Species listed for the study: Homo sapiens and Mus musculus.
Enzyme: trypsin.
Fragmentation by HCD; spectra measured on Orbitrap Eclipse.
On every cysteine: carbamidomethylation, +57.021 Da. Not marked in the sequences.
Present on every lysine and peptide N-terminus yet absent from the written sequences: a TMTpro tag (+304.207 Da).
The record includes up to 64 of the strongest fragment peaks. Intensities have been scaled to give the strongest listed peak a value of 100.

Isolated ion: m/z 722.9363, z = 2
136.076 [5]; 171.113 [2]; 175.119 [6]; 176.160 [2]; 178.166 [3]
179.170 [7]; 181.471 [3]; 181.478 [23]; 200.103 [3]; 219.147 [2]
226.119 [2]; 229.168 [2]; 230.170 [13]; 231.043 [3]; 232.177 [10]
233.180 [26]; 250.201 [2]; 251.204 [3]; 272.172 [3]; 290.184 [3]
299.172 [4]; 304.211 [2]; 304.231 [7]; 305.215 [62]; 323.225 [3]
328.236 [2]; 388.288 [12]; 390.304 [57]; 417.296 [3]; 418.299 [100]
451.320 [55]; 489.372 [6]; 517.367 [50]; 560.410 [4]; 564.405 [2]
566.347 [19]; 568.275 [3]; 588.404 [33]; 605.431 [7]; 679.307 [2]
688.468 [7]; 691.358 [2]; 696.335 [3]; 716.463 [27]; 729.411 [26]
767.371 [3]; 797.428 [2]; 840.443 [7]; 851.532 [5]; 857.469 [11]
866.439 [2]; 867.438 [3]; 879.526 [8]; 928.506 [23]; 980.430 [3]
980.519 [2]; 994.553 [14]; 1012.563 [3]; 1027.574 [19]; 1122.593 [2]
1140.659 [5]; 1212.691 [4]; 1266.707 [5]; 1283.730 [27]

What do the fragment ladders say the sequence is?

The precursor appears at m/z 722.9363 with charge 2+; its neutral mass is 1443.858 Da.

y series (read from the C-terminus; start 19.018, water plus a proton):
y1 451.320: +432.302 = K(+304.21)
y2 566.347: +115.027 = D
y3 729.411: +163.064 = Y
y4 857.469: +128.058 = Q
y5 928.506: +71.037 = A
y6 1027.574: +99.068 = V
Difference between MH+ and the last y ion: 417.29 = L/I with the terminal +304.21

The b series is read from the N-terminus and starts from a proton (1.007):
b1 418.299: +417.292 = L/I with the terminal +304.21
b2 517.367: +99.068 = V
b3 588.404: +71.037 = A
b4 716.463: +128.059 = Q
b5 879.526: +163.063 = Y
b6 994.553: +115.027 = D
From the last b ion to the whole peptide (MH+ - H2O): 432.30 = K(+304.21)

We match the spectrum to IVAQYDK, calculated mass 1443.858 Da. The steps do not tell L from I, so the letters chosen there are not shown by the ladders.

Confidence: 0.99
Ions assigned:
451.320 → y_1
566.347 → y_2
729.411 → y_3
857.469 → y_4
928.506 → y_5
1027.574 → y_6
418.299 → b_1
517.367 → b_2
588.404 → b_3
716.463 → b_4
879.526 → b_5
994.553 → b_6
840.443 → y_4-NH3
390.304 → a_1
489.372 → a_2
560.410 → a_3
688.468 → a_4
851.532 → a_5
171.113 → int. VA
200.103 → int. AQ
299.172 → int. VAQ
136.076 → imm. Y
305.215 → tag ion